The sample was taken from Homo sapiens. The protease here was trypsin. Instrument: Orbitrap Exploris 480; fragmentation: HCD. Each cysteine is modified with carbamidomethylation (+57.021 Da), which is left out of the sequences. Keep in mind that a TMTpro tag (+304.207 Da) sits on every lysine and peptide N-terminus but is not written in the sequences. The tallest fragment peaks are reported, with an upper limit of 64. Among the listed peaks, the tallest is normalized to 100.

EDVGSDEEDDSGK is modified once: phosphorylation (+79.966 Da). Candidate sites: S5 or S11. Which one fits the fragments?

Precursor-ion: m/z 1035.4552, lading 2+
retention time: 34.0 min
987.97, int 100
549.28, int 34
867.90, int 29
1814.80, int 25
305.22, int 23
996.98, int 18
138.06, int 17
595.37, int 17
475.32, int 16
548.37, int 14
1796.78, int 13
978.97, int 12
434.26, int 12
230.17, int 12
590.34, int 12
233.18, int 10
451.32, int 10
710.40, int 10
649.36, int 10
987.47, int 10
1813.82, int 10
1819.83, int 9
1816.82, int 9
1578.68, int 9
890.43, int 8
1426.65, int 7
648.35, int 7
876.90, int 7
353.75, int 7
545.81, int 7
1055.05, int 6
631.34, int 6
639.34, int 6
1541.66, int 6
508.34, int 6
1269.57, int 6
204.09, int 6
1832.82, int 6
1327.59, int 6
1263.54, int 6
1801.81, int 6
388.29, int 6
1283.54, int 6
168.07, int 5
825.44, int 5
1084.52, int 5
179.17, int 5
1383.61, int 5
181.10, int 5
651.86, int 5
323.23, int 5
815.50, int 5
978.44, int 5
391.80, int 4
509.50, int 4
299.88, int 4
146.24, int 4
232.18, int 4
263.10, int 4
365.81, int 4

The evidence from y(3) at 595.37, y(4) at 710.40 and y(5) at 825.44 fits S5 and not S11. The site is S5: EDVGS[+79.9663]DEEDDSGK.

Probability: 0.99
What each peak is: 305.22 -> intact tag; 434.26 -> b(1); 451.32 -> y(1); 508.34 -> y(2); 549.28 -> b(2); 595.37 -> y(3); 648.35 -> b(3); 710.40 -> y(4); 825.44 -> y(5)